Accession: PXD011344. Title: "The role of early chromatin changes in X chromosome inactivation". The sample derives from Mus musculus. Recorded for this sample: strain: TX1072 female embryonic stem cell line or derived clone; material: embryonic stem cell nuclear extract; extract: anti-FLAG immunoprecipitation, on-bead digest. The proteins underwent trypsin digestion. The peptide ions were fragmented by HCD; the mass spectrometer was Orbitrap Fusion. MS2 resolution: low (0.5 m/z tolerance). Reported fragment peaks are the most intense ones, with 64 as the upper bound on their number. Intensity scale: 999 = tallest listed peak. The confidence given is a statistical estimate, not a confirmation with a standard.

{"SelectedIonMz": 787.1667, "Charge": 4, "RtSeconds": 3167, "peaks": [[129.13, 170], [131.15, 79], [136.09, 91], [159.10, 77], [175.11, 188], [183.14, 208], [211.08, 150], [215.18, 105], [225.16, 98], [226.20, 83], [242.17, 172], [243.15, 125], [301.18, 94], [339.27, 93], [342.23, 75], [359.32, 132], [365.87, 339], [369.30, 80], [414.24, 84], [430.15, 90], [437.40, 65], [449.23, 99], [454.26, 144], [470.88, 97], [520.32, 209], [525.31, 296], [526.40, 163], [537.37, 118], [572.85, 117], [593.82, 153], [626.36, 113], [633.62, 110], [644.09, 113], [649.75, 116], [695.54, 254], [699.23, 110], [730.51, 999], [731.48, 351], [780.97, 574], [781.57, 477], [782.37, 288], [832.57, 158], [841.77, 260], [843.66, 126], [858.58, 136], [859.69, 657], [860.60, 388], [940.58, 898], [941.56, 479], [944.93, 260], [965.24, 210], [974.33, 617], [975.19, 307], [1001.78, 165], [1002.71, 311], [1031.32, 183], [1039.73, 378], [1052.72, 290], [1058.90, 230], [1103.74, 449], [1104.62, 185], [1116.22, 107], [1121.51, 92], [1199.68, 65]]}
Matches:
- LQNAAQHSGTLFKSPTPPAMQPLPLASQSK [99%]
PTMs: none | Calculated monoisotopic mass: 3144.6390 Da | Share of listed intensity explained: 47% | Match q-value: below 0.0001 | From protein: Ras association (RalGDS/AF-6) and pleckstrin homology domains 1 (Raph1, F2Z3U3) | Neutral mass: 3144.638 Da
Ions assigned: 449.23 y4; 520.32 y5; 633.62 y6; 730.51 y7; 365.87 y7^2+; 843.66 y8; 940.58 y9; 470.88 y9^2+; 1199.68 y11; 242.17 b2; 626.36 b6; 454.26 b9^2+; 1121.51 b11; 699.23 b13^2+; 841.77 b16^2+; 593.82 b17^3+; 974.33 b19^2+; 1039.73 b20^2+; 1103.74 b21^2+; 129.13 y1-18; 339.27 b3-17; 965.24 b19-18^2+; 225.16 b2-17 or y4^2+; 731.48 y7 M+1; 941.56 y9 M+1